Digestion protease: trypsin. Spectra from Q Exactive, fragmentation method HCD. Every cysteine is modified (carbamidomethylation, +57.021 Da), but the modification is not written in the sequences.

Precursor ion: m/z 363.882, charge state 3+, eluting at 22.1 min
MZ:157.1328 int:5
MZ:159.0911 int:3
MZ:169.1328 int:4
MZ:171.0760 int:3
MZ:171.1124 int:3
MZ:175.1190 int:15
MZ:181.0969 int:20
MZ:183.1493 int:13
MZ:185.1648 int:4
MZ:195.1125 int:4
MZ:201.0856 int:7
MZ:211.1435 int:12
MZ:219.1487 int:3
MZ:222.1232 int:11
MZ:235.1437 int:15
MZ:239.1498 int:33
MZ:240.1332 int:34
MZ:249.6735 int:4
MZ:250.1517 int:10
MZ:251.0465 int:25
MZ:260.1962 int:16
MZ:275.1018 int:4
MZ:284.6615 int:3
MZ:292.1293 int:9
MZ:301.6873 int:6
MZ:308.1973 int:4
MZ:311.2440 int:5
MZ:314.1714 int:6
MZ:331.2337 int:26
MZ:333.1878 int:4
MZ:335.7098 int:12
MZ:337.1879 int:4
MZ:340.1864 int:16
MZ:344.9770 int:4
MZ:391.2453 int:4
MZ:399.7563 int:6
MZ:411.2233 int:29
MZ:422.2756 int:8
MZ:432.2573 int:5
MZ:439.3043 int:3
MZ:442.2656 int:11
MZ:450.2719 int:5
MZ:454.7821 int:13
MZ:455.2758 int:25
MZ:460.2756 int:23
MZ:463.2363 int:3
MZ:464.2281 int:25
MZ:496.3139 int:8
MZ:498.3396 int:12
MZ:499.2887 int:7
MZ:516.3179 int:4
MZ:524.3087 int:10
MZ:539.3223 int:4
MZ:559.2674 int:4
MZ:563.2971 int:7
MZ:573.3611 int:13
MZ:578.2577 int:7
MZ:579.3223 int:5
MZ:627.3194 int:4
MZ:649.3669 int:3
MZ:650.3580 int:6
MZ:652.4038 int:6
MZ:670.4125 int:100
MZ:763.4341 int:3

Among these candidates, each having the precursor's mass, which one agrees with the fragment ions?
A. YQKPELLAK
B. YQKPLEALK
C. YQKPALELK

B, namely YQKPLEALK. Counting the matched b and y ions gives 6 for A, 8 for B and 6 for C.

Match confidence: very high
Peak labels: y2 260.1962 | b2-NH3 275.1018 | b2 292.1293 | internal LEA 314.1714 | y3 331.2337 | y6++ 335.7098 | internal PLE 340.1864 | y7-NH3++ 391.2453 | y7++ 399.7563 | internal PLEA 411.2233 | y4-H2O 442.2656 | y8-H2O++ 454.7821 | y8-NH3++ 455.2758 | y4 460.2756 | internal PLEAL 524.3087 | y5 573.3611 | y6-H2O 652.4038 | y6 670.4125